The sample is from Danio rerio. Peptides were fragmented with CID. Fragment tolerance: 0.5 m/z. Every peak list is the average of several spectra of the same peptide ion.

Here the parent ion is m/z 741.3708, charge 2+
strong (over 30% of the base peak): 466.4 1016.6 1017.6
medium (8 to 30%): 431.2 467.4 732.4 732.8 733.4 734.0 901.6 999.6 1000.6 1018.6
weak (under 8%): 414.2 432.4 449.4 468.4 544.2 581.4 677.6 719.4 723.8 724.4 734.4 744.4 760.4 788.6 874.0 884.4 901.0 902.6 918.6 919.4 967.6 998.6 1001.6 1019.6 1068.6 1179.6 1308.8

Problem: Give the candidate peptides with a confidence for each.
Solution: REQTSSVIDYQR [near certain]

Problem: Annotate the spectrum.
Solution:
b9: 1016.6
y3: 466.4
b9 M+1: 1017.6
b9-NH3: 999.6
parent-H2O++: 732.8
y3 M+1: 467.4
b8: 901.6
b9-NH3 M+1: 1000.6
y9: 1068.6
b9-H2O: 998.6
b8 M+1: 902.6
b7: 788.6
b3: 414.2
a7: 760.4
y4: 581.4
y11-NH3: 1308.8
b8-NH3: 884.4
y8: 967.6
y3-NH3: 449.4

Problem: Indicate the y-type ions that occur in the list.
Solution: y3, y4, y8 and y9.